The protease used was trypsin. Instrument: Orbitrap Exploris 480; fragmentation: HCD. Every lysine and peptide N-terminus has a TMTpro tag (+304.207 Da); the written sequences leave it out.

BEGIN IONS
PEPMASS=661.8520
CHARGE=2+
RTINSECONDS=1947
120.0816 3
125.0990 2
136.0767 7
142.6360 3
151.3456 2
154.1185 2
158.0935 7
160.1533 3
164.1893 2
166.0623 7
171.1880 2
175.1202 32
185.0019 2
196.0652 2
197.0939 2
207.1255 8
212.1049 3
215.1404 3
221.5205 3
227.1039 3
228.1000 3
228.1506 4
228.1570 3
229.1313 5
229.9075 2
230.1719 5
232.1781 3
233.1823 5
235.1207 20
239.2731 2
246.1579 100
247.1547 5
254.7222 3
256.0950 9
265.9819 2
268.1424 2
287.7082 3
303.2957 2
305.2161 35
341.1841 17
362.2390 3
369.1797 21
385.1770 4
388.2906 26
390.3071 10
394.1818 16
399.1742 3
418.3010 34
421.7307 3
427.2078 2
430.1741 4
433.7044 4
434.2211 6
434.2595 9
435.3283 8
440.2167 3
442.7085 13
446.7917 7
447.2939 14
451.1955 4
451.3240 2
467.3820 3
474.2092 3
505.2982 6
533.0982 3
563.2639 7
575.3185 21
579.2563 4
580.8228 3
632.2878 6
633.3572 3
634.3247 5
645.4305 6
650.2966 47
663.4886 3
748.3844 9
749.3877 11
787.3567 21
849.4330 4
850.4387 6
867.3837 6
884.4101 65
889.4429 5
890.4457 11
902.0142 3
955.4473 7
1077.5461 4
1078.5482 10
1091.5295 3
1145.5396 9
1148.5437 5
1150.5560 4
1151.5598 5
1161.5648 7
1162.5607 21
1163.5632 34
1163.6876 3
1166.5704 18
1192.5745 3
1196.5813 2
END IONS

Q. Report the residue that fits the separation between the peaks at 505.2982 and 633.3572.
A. gap=128.0590; residue=glutamine (Q); residue mass=128.0586

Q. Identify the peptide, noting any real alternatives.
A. EAQDTLDAR [confident]

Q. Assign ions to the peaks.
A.
* 246.1579 = y2
* 305.2161 = whole tag
* 175.1202 = y1
* 575.3185 = y5
* 434.2595 = b1
* 748.3844 = b4
* 158.0935 = y1-NH3
* 505.2982 = b2
* 889.4429 = y8
* 229.1313 = y2-NH3
* 1077.5461 = b7
* 849.4330 = b5
* 633.3572 = b3